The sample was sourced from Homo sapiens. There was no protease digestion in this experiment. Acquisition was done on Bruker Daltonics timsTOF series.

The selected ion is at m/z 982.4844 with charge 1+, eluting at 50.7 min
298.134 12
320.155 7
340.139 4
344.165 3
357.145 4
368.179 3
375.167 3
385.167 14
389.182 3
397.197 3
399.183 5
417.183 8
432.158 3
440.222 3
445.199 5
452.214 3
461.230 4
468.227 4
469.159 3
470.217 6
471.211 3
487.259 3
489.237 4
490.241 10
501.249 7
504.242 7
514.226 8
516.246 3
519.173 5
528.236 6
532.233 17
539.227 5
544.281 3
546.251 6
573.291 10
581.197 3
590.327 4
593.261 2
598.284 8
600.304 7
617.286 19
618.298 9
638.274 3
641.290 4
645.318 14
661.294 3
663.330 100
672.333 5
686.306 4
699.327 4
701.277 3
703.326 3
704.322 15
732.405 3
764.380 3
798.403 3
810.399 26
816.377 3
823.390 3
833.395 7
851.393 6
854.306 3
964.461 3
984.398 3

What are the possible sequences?
1. TAFPEASFL (0.99)

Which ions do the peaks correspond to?
- 663.330: y6+
- 810.399: y7+ +F
- 320.155: b3+ +TAF
- 546.251: b5+ +PE
- 617.286: b6+ +A
- 704.322: b7+ +S
- 851.393: b8+ +F
- 645.318: y6-H2O+
- 528.236: b5-H2O+
- 686.306: b7-H2O+
- 823.390: a8+
- 964.461: parent-H2O+
- 298.134: int(PEA)
- 385.167: int(PEAS)
- 445.199: int(AFPE)
- 532.233: int(PEASF)
- 618.298: b6+ isotope

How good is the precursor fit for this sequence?
Calc. m/z 982.4880, error -3.7 ppm.

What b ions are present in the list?
b3, b5, b6, b7 and b8.

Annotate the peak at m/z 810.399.
Assignment for m/z 810.399: y7+, i.e. the last 7 residues (FPEASFL), charge 1+.